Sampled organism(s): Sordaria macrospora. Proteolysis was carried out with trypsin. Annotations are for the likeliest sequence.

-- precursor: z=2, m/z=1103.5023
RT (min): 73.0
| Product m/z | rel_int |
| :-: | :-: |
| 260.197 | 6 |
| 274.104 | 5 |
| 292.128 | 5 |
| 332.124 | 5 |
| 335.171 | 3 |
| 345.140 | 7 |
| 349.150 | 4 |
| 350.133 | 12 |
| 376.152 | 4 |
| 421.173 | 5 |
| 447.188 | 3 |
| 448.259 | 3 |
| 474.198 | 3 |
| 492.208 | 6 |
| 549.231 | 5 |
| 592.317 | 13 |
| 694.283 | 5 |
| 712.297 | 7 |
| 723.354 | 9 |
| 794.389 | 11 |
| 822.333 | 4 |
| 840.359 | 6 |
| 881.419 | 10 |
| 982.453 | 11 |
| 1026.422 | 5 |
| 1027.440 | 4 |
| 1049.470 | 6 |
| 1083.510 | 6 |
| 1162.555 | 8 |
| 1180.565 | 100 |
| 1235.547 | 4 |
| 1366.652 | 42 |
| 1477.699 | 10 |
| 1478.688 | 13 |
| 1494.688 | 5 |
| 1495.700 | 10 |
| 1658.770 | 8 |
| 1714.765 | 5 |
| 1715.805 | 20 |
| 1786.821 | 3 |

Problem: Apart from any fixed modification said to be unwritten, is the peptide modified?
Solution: Negative.

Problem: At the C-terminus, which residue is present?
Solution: Leucine or isoleucine (L/I).

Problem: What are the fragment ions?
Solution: 260.197 y2 | 448.259 y4 | 592.317 y6 | 723.354 y7 | 794.389 y8 | 881.419 y9 | 982.453 y10 | 1083.510 y11 | 1180.565 y12 | 1366.652 y13 | 1494.688 y14 | 1714.765 y16 | 350.133 b3 | 421.173 b4 | 492.208 b5 | 549.231 b6 | 712.297 b7 | 840.359 b8 | 1026.422 b9 | 1162.555 y12-H2O | 1477.699 y14-NH3 | 332.124 b3-H2O | 474.198 b5-H2O | 694.283 b7-H2O | 822.333 b8-H2O | 274.104 int SDA | 292.128 int YQ | 345.140 int SDAA | 349.150 int GYQ

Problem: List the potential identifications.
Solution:
#1 FSDAAGYQWPTTSAMGSGMKL, 99%

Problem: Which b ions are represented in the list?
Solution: b3, b4, b5, b6, b7, b8 and b9.

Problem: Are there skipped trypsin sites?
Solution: After K20; 1 in total.

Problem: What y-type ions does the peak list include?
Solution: y2, y4, y6, y7, y8, y9, y10, y11, y12, y13, y14 and y16.